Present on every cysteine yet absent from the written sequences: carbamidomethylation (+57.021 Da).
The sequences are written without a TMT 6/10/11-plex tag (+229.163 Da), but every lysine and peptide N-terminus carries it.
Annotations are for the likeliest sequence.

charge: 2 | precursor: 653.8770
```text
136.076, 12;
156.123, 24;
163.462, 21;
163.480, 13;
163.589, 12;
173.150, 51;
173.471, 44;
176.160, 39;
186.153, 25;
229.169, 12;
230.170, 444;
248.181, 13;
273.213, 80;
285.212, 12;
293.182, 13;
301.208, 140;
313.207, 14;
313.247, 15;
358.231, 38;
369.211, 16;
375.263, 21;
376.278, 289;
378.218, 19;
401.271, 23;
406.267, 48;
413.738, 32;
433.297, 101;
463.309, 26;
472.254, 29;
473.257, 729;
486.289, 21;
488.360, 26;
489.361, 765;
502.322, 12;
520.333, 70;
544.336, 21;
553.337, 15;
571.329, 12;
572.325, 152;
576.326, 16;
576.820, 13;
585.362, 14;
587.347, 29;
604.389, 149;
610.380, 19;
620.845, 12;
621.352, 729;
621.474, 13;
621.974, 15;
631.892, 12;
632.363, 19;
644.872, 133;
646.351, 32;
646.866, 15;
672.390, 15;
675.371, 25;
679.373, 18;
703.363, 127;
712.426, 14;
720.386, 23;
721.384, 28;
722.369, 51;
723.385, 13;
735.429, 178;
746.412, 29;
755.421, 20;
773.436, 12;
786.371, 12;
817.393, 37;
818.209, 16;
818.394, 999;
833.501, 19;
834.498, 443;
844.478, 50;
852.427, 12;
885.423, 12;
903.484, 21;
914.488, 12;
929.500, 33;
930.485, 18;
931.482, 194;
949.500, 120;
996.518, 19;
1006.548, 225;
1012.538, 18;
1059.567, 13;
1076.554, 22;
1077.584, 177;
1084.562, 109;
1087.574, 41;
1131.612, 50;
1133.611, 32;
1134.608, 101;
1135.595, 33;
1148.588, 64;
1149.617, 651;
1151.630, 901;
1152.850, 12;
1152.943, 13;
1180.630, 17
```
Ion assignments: 376.278: y1, 489.361: y2, 604.389: y3, 735.429: y4, 834.498: y5, 1006.548: y7, 301.208: b1, 358.231: b2, 473.257: b3, 572.325: b4, 703.363: b5, 818.394: b6, 931.482: b7, 273.213: a1, 675.371: a5, 903.484: a7, 644.872: prec-H2O^2+, 230.170: cleaved tag
Peptide: AGDVMN[Deamidated]IK, probability 0.99
Modified residues: deamidation on N6
Chemical formula: C51[13C]8H101N11[15N]2O17S
Theoretical neutral mass: 1305.7368 Da

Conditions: The sample was prepared from Chlamydomonas reinhardtii. The sample: material: extracellular vesicles from culture medium. Proteolysis was carried out with trypsin. For these measurements the instrument was Orbitrap Fusion and fragmentation was done by HCD.